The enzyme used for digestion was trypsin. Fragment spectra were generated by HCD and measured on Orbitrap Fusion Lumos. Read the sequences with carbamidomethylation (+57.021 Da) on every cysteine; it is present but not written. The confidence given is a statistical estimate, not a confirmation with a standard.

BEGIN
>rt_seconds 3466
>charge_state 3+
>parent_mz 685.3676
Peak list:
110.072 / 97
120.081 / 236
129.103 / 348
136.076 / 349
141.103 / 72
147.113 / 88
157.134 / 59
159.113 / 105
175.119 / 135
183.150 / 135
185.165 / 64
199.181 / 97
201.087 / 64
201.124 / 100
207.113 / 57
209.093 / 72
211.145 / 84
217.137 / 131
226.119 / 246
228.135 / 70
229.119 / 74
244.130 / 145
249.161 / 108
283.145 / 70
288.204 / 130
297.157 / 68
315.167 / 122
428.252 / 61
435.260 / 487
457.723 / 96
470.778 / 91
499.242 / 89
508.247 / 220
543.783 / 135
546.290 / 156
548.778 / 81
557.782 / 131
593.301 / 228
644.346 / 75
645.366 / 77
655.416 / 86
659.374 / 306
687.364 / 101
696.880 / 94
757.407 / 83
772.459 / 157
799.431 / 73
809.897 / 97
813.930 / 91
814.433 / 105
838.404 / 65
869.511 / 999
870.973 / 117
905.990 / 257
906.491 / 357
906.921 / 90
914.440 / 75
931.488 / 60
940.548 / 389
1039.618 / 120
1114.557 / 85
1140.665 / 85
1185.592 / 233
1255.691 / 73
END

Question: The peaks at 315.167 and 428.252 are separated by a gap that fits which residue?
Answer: Gap of 113.085 observed, consistent with residue mass 113.084 for leucine or isoleucine (L/I).

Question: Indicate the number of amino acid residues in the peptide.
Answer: A total of 18 residues.

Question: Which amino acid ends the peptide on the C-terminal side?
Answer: Arginine (R)

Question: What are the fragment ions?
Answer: 869.511 (y7+), 435.260 (y7++), 940.548 (y8+), 906.491 (y16++ M+1), 136.076 (Y immonium), 659.374 (y5+), 905.990 (y16++), 226.119 (b2-H2O+), 1185.592 (b11+), 593.301 (b11++), 508.247 (b9++), 772.459 (y6+), 546.290 (y4+), 244.130 (b2+), 175.119 (y1+), 183.150 (int PL-CO), 557.782 (b10++), 288.204 (y2+), 315.167 (b3+), 1039.618 (y9+), 814.433 (y14++ M+1), 201.124 (int TV), 110.072 (H immonium), 457.723 (b8++), 696.880 (y12++), 813.930 (y14++), 470.778 (y8++), 499.242 (b9-H2O++), 1140.665 (y10+), 1114.557 (b10+), 211.145 (int PL), 548.778 (b10-H2O++), 644.346 (b6-H2O+), 914.440 (b8+), 1255.691 (y11+), 297.157 (b3-H2O+), 428.252 (b4+), 931.488 (b17-H2O++)

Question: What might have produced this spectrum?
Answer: {"DKAIAYHDTVAPLLEEIR": 0.99}

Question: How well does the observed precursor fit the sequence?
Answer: The m/z should be 685.3687 in theory, so the error is -1.7 ppm.

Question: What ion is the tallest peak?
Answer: The identity of the m/z 869.511 peak is y7+: the last 7 residues (PLLEEIR), charge 1+.

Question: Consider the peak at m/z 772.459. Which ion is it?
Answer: You are looking at y6+ at m/z 772.459, which corresponds to the last 6 residues (LLEEIR), charge 1+.

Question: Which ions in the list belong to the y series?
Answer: y1, y2, y4, y5, y6, y7, y8, y9, y10, y11, y12, y14 and y16.